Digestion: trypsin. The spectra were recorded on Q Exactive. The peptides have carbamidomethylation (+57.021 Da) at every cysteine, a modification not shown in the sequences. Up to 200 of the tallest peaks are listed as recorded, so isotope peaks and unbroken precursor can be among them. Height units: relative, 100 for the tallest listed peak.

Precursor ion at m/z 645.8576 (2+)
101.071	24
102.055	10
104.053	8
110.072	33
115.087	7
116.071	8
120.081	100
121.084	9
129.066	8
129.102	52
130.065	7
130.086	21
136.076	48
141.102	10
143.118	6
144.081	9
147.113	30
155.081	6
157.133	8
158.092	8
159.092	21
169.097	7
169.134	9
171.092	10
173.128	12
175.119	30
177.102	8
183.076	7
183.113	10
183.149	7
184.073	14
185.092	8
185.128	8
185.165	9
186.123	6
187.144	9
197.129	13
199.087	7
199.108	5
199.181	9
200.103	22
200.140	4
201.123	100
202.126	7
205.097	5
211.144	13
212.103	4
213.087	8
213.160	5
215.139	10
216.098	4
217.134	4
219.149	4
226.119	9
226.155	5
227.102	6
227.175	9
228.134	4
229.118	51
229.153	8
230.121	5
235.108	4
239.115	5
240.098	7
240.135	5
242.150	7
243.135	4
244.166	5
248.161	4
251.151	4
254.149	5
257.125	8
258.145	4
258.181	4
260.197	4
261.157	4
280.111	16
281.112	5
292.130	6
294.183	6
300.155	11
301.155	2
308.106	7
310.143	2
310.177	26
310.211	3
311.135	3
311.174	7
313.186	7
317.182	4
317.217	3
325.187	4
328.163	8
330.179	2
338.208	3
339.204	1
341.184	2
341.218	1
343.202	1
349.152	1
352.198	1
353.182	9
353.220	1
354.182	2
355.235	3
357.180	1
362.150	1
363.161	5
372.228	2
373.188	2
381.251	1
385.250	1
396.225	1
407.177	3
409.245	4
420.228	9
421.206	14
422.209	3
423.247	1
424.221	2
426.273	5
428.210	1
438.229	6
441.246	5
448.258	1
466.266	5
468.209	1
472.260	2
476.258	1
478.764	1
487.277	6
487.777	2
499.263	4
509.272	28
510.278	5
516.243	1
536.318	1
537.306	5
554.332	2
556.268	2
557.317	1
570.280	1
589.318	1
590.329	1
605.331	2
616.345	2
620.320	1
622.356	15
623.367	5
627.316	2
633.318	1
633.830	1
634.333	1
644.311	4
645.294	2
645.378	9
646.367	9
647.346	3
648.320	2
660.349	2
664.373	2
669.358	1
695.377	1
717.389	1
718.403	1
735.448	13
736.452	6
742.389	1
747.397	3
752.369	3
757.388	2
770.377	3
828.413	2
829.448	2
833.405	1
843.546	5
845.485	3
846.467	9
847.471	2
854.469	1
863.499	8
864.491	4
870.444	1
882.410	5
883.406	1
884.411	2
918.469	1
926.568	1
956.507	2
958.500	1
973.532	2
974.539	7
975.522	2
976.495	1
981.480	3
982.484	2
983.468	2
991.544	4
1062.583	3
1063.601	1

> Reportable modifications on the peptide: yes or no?
Negative.

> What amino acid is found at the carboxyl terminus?
That is lysine (K).

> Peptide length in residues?
Number of residues: 11.

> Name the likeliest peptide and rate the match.
1. DLAQQLLAQYK, 99%

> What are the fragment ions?
a2 201.123
y1-H2O 129.102
b2 229.118
immonium Y 136.076
y1 147.113
y4 509.272
y2 310.177
immonium Q 101.071
y1-NH3 130.086
y5 622.356
y3-NH3 421.206
y6 735.448
b3 300.155
y7-NH3 846.467
y7 863.499
int(AQQ) 328.163
a2 iso1 202.126
y8-NH3 974.539
int(LAQ) 313.186
y6 iso1 736.452
y4 iso1 510.278
int(QLLA) 426.273
b2 iso1 230.121
int(LAQQ) 441.246
y3-NH3 iso1 422.209
int(QLL) 355.235
y9 1062.583
y5-NH3 605.331
y7-NH3 iso1 847.471
b5 556.268
b3 iso1 301.155
b6 669.358
b4 428.210

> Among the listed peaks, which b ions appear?
b2, b3, b4, b5 and b6.

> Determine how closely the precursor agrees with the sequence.
m/z (calc) = 645.8563; error = +2.1 ppm.